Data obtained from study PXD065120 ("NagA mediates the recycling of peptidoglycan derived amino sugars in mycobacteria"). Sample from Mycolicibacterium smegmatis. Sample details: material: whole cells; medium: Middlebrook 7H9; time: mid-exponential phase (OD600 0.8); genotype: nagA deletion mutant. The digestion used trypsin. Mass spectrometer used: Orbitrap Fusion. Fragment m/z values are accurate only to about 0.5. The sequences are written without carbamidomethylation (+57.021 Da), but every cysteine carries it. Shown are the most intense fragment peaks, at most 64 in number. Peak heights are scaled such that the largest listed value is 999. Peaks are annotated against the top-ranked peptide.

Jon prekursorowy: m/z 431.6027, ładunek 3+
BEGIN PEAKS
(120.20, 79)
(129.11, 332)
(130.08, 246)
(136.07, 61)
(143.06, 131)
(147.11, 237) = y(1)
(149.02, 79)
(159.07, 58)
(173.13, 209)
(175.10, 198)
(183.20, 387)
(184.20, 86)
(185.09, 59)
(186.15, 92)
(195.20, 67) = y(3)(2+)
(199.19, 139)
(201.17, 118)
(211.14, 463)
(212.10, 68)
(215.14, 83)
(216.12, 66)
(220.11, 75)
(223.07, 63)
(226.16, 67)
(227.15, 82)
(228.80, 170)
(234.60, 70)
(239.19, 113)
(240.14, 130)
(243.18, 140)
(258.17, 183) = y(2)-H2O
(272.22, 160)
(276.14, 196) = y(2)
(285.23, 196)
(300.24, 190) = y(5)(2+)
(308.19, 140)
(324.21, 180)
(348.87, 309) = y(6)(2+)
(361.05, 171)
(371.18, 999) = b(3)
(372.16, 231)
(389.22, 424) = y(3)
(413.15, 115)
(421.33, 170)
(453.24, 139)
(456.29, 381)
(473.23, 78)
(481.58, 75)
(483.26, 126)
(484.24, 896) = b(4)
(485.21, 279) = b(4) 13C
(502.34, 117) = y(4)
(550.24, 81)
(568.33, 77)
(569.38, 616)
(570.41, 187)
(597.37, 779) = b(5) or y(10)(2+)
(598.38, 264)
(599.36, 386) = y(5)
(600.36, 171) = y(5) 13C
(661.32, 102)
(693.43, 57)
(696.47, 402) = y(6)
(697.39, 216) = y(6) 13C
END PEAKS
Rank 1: VRDLLPPIIEK (prob. 0.99)
Formula: C60H105N15O16
Precursor mass error: -0.1 ppm
Matched intensity: 44%
Bond coverage: 8 of 10
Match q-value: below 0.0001
Source protein: Phospho-2-dehydro-3-deoxyheptonate aldolase AroG (aroG, A0R033)
Position in protein: 345-355
Measured neutral mass: 1291.786 Da
Order taken from the database: V1-D3